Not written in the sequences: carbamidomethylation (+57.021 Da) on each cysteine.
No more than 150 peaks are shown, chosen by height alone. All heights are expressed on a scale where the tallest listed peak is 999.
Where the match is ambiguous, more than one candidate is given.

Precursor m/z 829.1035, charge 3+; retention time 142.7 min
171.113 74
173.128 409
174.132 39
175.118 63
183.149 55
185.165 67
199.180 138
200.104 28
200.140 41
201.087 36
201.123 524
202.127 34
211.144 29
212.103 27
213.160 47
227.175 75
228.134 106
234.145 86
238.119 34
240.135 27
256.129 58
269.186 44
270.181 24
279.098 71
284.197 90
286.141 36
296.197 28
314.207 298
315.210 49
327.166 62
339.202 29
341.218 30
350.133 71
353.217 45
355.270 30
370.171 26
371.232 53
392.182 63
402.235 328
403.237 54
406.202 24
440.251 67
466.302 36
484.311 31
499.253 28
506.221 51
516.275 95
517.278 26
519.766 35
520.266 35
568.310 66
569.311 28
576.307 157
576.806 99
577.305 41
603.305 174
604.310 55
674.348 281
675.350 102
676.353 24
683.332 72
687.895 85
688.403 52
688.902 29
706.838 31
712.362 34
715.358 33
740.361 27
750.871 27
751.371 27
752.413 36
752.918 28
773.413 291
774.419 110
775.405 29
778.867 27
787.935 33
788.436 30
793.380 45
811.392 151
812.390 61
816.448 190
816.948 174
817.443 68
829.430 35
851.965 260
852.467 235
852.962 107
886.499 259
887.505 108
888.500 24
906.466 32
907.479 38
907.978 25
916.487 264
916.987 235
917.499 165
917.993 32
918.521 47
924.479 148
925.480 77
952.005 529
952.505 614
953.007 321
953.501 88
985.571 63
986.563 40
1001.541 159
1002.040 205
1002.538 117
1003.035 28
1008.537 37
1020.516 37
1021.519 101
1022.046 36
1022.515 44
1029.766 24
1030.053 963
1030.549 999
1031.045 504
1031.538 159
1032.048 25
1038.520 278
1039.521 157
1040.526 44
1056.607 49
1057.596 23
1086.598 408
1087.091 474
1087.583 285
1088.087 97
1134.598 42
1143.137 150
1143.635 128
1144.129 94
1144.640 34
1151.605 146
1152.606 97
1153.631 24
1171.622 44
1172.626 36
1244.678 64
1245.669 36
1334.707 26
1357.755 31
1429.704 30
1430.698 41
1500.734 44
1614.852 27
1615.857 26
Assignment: PGTALGADGALNLYDAVLVASNPASK
Confidence: almost certain, 99%
Alternatives: none close
Formula: C109H177N29O37 | Monoisotopic mass: 2484.2860 Da | Precursor mass error: +1.1 ppm | Share of listed intensity explained: 27% | Species: Cupriavidus metallidurans | Observed mass: 2484.289 Da | Residues whose order the peaks leave open: P1-T3, G6-A7, P23-A24, S25-K26
Peaks accounted for:
234.145  y2
402.235  y4
516.275  y5
603.305  y6
674.348  y7
773.413  y8
886.499  y9
985.571  y10
1056.607  y11
1171.622  y12
1334.707  y13
256.129  b3
327.166  b4
440.251  b5
568.310  b7
683.332  b8
740.361  b9
811.392  b10
924.479  b11
1038.520  b12
1151.605  b13
1429.704  b15
1500.734  b16
499.253  y5-NH3
1153.631  y12-H2O
238.119  b3-H2O
793.380  b10-H2O
906.466  b11-H2O
1020.516  b12-H2O
228.134  a3
712.362  a9
284.197  internal-AVL
286.141  internal-DAV
341.218  internal-LNL
350.133  internal-YDA
370.171  internal-ASNP
371.232  internal-LVAS
392.182  internal-LYD
403.237  y4 isotope
517.278  y5 isotope
569.311  b7 isotope
604.310  y6 isotope
675.350  y7 isotope
676.353  y7 2nd isotope
774.419  y8 isotope
812.390  b10 isotope
887.505  y9 isotope
925.480  b11 isotope
1039.521  b12 isotope
1040.526  b12 2nd isotope
1152.606  b13 isotope
1172.626  y12 isotope
1430.698  b15 isotope

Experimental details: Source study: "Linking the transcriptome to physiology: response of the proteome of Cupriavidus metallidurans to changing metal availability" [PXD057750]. Sample organism: Cupriavidus metallidurans CH34. Sample details: medium: Tris-buffered mineral salt medium with sodium gluconate. Enzyme: trypsin. Acquisition: HCD on Orbitrap Exploris 480.